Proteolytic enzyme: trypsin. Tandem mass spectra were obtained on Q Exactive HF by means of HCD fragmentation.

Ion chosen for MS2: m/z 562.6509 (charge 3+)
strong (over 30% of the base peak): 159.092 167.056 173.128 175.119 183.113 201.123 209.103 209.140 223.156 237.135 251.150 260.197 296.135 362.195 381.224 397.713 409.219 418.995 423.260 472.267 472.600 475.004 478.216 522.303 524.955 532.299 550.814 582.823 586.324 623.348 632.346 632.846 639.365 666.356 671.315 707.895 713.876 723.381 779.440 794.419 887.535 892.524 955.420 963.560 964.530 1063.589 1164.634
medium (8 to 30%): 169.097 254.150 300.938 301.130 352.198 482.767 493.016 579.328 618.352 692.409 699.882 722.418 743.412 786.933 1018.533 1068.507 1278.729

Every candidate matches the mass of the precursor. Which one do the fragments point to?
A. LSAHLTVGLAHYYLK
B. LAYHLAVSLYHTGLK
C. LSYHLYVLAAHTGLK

Chosen: A (LSAHLTVGLAHYYLK). b and y ions matched: 28 for A, 3 for B and 5 for C.

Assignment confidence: high
Fragment matches: 173.128 is a2 | 183.113 is b2-H2O | 201.123 is b2 | 209.103 is internal AH | 223.156 is internal HL-CO | 251.150 is internal HL | 254.150 is b3-H2O | 260.197 is y2 | 296.135 is internal SAH | 301.130 is internal HY | 352.198 is internal HLT | 362.195 is y5++ | 381.224 is a4 | 397.713 is y6++ | 409.219 is b4 | 423.260 is y3 | 472.267 is y12+++ | 482.767 is y8++ | 522.303 is b5 | 524.955 is y14+++ | 532.299 is y9++ | 550.814 is b11++ | 582.823 is y10++ | 586.324 is y4 | 623.348 is b6 | 632.346 is b12++ | 632.846 is b12++ M+1 | 639.365 is y11++ | 707.895 is y12++ | 713.876 is b13++ | 722.418 is b7 | 723.381 is y5 | 743.412 is y13++ | 779.440 is b8 | 786.933 is y14++ | 794.419 is y6 | 892.524 is b9 | 963.560 is b10 | 964.530 is y8 | 1063.589 is y9 | 1164.634 is y10